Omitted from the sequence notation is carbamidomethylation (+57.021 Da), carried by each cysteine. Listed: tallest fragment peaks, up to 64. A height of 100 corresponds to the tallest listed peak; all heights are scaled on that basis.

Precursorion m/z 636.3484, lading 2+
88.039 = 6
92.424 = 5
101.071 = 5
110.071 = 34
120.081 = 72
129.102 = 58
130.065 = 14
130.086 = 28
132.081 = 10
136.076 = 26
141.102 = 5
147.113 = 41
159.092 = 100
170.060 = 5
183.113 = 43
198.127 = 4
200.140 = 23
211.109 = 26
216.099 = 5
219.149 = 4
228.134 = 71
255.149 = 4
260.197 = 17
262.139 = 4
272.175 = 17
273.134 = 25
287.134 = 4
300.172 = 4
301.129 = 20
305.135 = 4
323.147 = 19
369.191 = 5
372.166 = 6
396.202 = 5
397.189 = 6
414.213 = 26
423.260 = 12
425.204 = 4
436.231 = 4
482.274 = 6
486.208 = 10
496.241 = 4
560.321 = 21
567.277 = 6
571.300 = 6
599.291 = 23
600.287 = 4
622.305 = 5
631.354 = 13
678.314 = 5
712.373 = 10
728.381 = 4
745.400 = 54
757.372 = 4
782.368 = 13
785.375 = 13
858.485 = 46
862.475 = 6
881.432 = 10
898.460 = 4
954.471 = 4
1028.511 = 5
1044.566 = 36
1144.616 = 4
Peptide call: LNWLNAHYLK
ID confidence: tentative
Other contenders: LNWINAHYLK (tentative)
Leucine and isoleucine cannot be told apart here.
Neutral mass: 1270.682 Da
Fragment ions, taking the likeliest candidate:
  110.071 H immonium
  129.102 y(1)-H2O
  130.086 y(1)-NH3
  136.076 Y immonium
  147.113 y(1)
  159.092 W immonium
  200.140 a(2)
  211.109 b(2)-NH3
  228.134 b(2)
  260.197 y(2)
  272.175 WL-CO internal
  273.134 NW-CO internal
  300.172 WL internal
  301.129 NW internal
  323.147 NAH internal
  372.166 AHY internal
  396.202 b(3)-H2O
  397.189 b(3)-NH3
  414.213 b(3)
  423.260 y(3)
  436.231 LNAH internal
  486.208 NAHY internal
  560.321 y(4)
  571.300 y(9)-NH3++
  631.354 y(5)
  712.373 b(6)
  728.381 y(6)-NH3
  745.400 y(6)
  858.485 y(7)
  1044.566 y(8)
Further peaks fit a co-eluting peptide: AKYDANITFVSQAAYDK, charge 3, m/z 635.65; its peaks: y(2) 262.139, y(3) 425.204, y(4) 496.241, y(5) 567.277, y(7) 782.368, y(8) 881.432, y(9) 1028.511

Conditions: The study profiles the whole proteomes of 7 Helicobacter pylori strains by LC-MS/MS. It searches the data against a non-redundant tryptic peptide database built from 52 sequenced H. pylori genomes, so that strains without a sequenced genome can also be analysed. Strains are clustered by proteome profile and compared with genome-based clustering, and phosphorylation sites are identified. Experimental condition: organism: Helicobacter pylori. Enzyme used for proteolysis: trypsin.